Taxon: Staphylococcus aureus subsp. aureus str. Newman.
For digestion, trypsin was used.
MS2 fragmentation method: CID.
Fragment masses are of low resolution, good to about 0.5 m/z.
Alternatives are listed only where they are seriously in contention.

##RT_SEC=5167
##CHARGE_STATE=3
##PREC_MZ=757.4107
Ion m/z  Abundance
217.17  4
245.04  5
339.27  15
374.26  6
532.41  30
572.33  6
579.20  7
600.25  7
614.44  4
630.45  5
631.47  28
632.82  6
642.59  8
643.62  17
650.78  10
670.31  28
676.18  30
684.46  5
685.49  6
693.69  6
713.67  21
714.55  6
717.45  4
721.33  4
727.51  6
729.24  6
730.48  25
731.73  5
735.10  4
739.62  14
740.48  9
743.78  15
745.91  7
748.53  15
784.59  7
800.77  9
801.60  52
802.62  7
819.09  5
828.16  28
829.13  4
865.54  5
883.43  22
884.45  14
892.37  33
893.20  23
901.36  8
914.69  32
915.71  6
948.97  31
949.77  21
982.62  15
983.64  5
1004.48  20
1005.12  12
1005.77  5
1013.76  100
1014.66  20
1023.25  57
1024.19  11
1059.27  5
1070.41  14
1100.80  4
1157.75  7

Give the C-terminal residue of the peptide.
Lysine [K].

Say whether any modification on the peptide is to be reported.
Yes, the peptide bears a heavy SILAC label on K6, a heavy SILAC label on R8 and a heavy SILAC label on K19.

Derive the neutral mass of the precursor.
Neutral mass: 2269.210 Da; formula: (m/z − 1.00728) × 3.

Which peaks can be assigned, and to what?
670.31: y6 | 828.16: y14 2+ | 892.37: y15 2+ | 948.97: y16 2+ | 1013.76: y17 2+ | 676.18: y17 3+ | 1070.41: y18 2+ | 245.04: b2 | 374.26: b3 | 800.77: b13 2+ | 901.36: b15 2+ | 1023.25: b17 2+ | 217.17: a2

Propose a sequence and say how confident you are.
MIEIEK(+8.01)PR(+10.01)IETIEISEDAK(+8.01) (0.99)

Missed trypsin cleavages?
No missed cleavages.